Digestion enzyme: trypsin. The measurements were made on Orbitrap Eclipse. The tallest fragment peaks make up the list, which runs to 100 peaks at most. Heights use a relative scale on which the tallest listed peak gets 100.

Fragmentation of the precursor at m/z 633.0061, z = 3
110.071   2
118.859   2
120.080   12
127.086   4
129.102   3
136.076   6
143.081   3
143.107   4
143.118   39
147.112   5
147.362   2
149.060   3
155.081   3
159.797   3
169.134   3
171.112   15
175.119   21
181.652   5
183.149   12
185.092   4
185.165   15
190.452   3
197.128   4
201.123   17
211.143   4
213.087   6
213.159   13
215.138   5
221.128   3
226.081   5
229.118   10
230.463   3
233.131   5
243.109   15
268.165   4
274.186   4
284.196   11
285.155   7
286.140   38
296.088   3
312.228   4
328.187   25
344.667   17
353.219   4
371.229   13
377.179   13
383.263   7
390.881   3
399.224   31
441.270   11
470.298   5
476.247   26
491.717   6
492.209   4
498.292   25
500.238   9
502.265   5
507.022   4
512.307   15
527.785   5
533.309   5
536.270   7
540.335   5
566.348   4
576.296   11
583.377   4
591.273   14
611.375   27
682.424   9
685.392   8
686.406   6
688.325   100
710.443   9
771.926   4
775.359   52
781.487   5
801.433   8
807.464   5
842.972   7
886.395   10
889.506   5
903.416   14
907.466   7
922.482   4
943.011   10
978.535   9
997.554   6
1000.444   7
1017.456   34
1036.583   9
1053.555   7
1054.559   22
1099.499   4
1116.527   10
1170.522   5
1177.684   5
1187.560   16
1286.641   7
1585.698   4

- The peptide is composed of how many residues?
  A total of 18 residues.

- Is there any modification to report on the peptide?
  Nope.

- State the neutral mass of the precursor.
  It comes to 1895.996 Da, via (m/z − 1.00728) × 3.

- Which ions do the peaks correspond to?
  * 175.12 = y1 +R
* 377.18 = y3 +SD
* 476.25 = y4 +V
* 591.27 = y5 +D
* 688.33 = y6 +P
* 344.67 = y6^2+
* 775.36 = y7 +S
* 903.42 = y8 +Q
* 1017.46 = y9 +N
* 1116.53 = y10 +V
* 1187.56 = y11 +A
* 1286.64 = y12 +V
* 171.11 = b2 +AV
* 286.14 = b3 +D
* 399.22 = b4 +L
* 498.29 = b5 +V
* 611.38 = b6 +L
* 710.44 = b7 +V
* 781.49 = b8 +A
* 886.40 = y8-17
* 1099.50 = y10-17
* 143.12 = a2
* 371.23 = a4
* 470.30 = a5
* 583.38 = a6
* 185.09 = internal SP
* 185.17 = internal LV-28
* 201.12 = internal DL-28
* 213.09 = internal PD
* 213.16 = internal LV
* 229.12 = internal DL
* 243.11 = internal NQ
* 284.20 = internal LVA
* 285.16 = internal AVN
* 312.23 = internal VLV
* 328.19 = internal VDL
* 383.26 = internal VLVA
* 441.27 = internal DLVL

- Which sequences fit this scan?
  AVDLVLVAVNQSPDVSDR
How sure: high

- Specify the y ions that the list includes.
  y1, y3, y4, y5, y6, y7, y8, y9, y10, y11 and y12.

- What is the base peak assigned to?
  Peak m/z 688.325 -> y6: the last 6 residues (PDVSDR), charge 1+.

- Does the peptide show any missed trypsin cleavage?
  There are none.

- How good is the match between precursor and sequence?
  By calculation the m/z is 633.0057, which means an error of +0.6 ppm.